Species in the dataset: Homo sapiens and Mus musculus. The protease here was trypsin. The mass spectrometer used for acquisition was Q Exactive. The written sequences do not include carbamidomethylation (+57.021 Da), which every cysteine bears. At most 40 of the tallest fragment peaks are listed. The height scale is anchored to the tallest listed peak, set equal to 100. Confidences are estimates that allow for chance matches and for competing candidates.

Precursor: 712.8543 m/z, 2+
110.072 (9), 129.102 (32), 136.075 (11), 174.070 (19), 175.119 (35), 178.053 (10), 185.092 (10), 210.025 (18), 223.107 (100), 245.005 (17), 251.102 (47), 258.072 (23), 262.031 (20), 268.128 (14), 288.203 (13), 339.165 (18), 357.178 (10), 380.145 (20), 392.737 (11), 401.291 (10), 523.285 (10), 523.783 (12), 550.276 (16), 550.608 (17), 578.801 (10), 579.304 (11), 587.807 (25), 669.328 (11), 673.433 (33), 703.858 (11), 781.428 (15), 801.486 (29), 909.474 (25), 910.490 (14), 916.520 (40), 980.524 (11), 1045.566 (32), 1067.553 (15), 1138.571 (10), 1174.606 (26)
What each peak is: y1 +R = 175.119, y2 +I = 288.203, y3 +L = 401.291, y6 +GSK = 673.433, y7 +Q = 801.486, y8 +D = 916.520, y9 +E = 1045.566, y9++ = 523.285, y10 +E = 1174.606, y10++ = 587.807, b2 +SY = 251.102, b3 +E = 380.145, y7-NH3++ = 392.737, y10-H2O++ = 578.801, a2 = 223.107, imm(Y) = 136.075, y9++ 13C = 523.783, y10-H2O++ 13C = 579.304
Potential peptides:
#1 SYEEDQGSKLIR	99%
Precursor error: -0.2 ppm | Bonds covered: 8 of 11 | Protein: HIG1 domain family member 1A, mitochondrial (HIGD1A, Q9Y241) | Organism: Homo sapiens | Measured neutral mass: 1423.694 Da